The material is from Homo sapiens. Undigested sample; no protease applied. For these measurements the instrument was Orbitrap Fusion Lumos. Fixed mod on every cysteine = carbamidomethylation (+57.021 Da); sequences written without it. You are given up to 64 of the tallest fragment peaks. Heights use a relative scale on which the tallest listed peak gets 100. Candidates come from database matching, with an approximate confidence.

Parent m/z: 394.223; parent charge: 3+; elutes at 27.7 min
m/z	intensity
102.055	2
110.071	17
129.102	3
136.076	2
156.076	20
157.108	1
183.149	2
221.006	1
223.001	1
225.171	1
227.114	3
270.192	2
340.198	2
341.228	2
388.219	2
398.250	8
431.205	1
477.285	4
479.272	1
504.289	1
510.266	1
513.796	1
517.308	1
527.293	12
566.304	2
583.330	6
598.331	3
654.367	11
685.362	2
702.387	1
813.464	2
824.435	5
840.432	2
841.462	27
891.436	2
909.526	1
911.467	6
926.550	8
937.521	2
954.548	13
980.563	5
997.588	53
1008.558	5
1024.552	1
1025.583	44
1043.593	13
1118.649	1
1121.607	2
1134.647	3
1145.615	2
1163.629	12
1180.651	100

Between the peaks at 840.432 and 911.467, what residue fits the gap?
The observed gap, 71.035, agrees with the residue mass of alanine (A), 71.037.

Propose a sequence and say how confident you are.
RIAGEASRLAH
Conf.: high
Lower-ranked matches: none

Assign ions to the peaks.
102.06 Imm-E | 110.07 Imm-H | 156.08 y1 | 227.11 y2 | 270.19 b2 | 340.20 y3 | 341.23 b3 | 388.22 precursor-H2O+++ | 398.25 b4 | 479.27 y4-NH3 | 504.29 b10-H2O++ | 510.27 b5-NH3 | 527.29 b5 | 566.30 y5-NH3 | 583.33 y5 | 598.33 b6 | 654.37 y6 | 685.36 b7 | 813.46 a8 | 824.44 b8-NH3 | 840.43 y8 | 841.46 b8 | 911.47 y9 | 926.55 a9 | 937.52 b9-NH3 | 954.55 b9 | 997.59 a10 | 1008.56 b10-NH3 | 1024.55 y10 | 1025.58 b10 | 1180.65 precursor

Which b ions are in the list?
b2, b3, b4, b5, b6, b7, b8, b9 and b10.

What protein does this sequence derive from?
Histone H2B type 1-D (H2BC5, P58876), residues 73 to 83; it is shared, with other genes numbering 12.